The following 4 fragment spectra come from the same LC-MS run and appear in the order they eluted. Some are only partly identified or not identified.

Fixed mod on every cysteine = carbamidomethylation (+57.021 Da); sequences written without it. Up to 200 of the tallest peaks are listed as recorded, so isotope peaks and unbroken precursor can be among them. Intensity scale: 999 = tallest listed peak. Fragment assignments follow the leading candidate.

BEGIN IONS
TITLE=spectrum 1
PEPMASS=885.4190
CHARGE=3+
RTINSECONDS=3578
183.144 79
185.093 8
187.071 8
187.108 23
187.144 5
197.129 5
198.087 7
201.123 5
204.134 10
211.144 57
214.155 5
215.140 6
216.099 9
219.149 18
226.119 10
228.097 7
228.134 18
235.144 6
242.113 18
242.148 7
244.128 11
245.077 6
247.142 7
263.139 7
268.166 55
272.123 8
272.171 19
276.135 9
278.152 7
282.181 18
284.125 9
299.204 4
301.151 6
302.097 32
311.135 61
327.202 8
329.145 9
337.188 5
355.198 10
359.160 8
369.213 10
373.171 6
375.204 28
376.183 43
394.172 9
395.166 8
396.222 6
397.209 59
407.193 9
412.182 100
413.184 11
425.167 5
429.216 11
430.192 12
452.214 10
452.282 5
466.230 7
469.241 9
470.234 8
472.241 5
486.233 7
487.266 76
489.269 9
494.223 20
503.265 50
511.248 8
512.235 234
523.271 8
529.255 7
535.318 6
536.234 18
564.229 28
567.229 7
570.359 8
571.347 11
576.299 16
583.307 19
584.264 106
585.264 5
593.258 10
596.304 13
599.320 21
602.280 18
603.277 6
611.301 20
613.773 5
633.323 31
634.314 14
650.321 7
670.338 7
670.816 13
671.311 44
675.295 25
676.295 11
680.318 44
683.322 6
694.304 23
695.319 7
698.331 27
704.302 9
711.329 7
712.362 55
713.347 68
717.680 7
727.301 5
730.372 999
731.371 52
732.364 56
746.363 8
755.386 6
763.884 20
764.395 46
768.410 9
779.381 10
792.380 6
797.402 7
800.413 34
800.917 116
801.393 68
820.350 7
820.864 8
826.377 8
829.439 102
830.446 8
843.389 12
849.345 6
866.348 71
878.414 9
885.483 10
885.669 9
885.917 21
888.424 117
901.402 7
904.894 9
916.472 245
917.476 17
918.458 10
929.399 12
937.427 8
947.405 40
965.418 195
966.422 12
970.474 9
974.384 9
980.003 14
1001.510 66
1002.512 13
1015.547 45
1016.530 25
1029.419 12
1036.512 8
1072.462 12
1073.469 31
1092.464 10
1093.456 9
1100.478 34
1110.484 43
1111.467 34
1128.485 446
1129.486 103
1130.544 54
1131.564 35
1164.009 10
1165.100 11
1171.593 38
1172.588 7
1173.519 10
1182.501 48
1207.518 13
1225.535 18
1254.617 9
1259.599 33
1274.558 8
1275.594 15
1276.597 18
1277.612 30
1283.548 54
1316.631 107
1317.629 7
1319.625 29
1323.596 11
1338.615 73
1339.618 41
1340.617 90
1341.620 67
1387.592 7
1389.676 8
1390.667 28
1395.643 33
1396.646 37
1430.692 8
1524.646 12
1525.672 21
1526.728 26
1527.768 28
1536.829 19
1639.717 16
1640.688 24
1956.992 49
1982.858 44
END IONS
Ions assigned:
376.183  y3
489.269  y4
576.299  y5
633.323  y6
730.372  y7
829.439  y8
916.472  y9
1015.547  y10
1259.599  y12
1316.631  y13
763.884  y15++
244.128  b2
407.193  b3
536.234  b4
593.258  b5
694.304  b6
866.348  b8
965.418  b9
1128.485  b10
1225.535  b11
1338.615  b12
1395.643  b13
698.331  b13++
1639.717  b15
820.350  b15++
359.160  y3-NH3
472.241  y4-NH3
712.362  y7-H2O
713.347  y7-NH3
226.119  b2-H2O
425.167  b8-NH3++
947.405  b9-H2O
1110.484  b10-H2O
1111.467  b10-NH3
1207.518  b11-H2O
904.894  b17-NH3++
937.427  a9
187.071  EG internal
187.108  VS internal
197.129  VP internal
198.087  GTG-H2O internal
201.123  SL internal
211.144  PL internal
216.099  GTG internal
228.134  LN internal
235.144  VY-CO internal
242.113  PGS internal
245.077  Q(deam)D internal
263.139  VY internal
268.166  PLG internal
272.123  GDV internal
302.097  GQ(deam)D internal
355.198  PGSL internal
373.171  TGDV internal
397.209  PLGQ(deam) internal
430.192  SLND internal
469.241  PGSLN internal
512.235  PLGQ(deam)D internal
584.264  PGSLND internal
611.301  PLGQ(deam)DV internal
585.264  PGSLND internal 13C
731.371  y7 13C
830.446  y8 13C
917.476  y9 13C
966.422  b9 13C
1129.486  b10 13C
1317.629  y13 13C
1339.618  b12 13C
1396.646  b13 13C
Best candidate: KDYEGTGDVYPLGQ(deam)DVSVPGSLNDK (confidence 0.90)
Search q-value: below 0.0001; Organism: Sordaria macrospora; Neutral mass: 2653.235 Da

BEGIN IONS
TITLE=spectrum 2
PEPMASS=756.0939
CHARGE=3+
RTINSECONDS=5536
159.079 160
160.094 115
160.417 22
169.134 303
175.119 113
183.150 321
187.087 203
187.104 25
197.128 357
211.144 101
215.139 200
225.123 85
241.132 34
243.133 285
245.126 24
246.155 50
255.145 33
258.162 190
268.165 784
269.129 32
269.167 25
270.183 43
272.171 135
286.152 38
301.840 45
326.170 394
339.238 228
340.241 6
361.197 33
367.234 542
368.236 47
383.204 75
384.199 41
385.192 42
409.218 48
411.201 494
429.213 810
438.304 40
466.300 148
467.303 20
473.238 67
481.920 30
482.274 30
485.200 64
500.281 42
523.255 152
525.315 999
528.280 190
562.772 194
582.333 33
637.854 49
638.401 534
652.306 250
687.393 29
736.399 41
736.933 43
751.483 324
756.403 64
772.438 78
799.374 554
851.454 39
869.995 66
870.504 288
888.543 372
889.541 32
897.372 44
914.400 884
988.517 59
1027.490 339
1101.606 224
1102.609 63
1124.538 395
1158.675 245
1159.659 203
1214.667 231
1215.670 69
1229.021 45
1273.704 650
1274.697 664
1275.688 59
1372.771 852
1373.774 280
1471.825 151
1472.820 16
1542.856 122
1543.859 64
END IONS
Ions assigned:
175.119  y1
272.171  y2
525.315  y5
638.401  y6
751.483  y7
888.543  y8
1158.675  y11
1273.704  y12
1372.771  y13
1471.825  y14
1542.856  y15
869.995  y17++
243.133  b2
429.213  b3
528.280  b4
255.145  y2-NH3
225.123  b2-H2O
411.201  b3-H2O
215.139  a2
169.134  VP-CO internal
183.150  LP-CO internal
197.128  VP internal
211.144  LP internal
258.162  WV-CO internal
268.165  PVA internal
270.183  VAV internal
286.152  WV internal
367.234  VPVA internal
466.300  PVAVV internal
482.274  WVPV internal
269.167  PVA internal 13C
368.236  VPVA internal 13C
467.303  PVAVV internal 13C
889.541  y8 13C
1274.697  y12 13C
1373.774  y13 13C
1472.820  y14 13C
1543.859  y15 13C
Best candidate: ELWVPVAVVN(deam)GNVHILPGVPR (confidence 0.80); or ELWVPVAVVNGN(deam)VHILPGVPR (confidence 0.15)
These differ only in where the modification sits.
Organism: Sordaria macrospora; Neutral mass: 2265.260 Da

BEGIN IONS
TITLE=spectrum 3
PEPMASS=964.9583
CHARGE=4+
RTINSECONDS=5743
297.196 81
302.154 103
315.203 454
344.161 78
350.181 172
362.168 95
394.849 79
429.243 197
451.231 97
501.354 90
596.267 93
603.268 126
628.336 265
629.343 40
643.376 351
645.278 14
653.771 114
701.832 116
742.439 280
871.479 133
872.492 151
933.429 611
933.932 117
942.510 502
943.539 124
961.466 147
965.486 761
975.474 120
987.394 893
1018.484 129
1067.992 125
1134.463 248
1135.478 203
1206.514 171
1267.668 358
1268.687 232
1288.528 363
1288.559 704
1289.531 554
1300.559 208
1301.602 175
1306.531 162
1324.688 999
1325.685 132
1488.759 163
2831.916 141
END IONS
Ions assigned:
315.203  y3
429.243  y4
643.376  y6
742.439  y7
871.479  y8
942.510  y9
1267.668  y12
1324.688  y13
975.474  y18++
350.181  b3
451.231  b4
987.394  b8
1134.463  b9
603.268  b10++
1306.531  b11
653.771  b11++
596.267  b5-H2O
1288.559  b11-H2O
362.168  PYT internal
1325.685  y13 13C
Best candidate: (fo)-HIATYEDEFATLAGDSSAPYTTYGPEVAEVTINPAK (confidence 0.30)
Neutral mass: 3855.804 Da

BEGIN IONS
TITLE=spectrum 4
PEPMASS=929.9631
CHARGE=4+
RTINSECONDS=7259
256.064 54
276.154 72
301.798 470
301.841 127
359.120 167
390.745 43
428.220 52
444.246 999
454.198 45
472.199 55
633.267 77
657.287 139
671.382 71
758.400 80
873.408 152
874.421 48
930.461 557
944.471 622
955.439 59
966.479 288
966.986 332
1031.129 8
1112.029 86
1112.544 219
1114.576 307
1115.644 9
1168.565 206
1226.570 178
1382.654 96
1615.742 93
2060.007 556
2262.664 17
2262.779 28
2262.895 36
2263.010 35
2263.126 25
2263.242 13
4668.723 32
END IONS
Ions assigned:
276.154  y2
444.246  y4
671.382  y6
758.400  y7
944.471  y9
1114.576  y11
966.479  y19++
2060.007  y21
1112.029  y22++
428.220  y8-H2O++
1168.565  y12-NH3
454.198  b5-NH3
966.986  y19++ 13C
Best candidate: DGNAINAAVQNVVDLYGAPDVLVNSAGIADSNIPAEK with a sodium ion in place of a proton (+21.982 Da); the site is not settled (confidence 0.40)
Neutral mass: 3715.823 Da

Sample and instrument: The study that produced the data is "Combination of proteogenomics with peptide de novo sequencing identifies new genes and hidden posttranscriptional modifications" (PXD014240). Sample species: Sordaria macrospora. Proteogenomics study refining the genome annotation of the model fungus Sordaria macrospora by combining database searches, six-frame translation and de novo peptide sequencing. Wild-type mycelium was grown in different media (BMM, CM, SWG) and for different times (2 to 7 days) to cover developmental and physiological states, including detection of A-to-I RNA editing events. Conditions of this sample: strain: R19027 (wild type); genotype: wild type; genome: PRJNA391581; material: mycelium; time: 7 days; medium: BMM liquid medium; method: trypsin digestion, pH 8. Digestion: trypsin.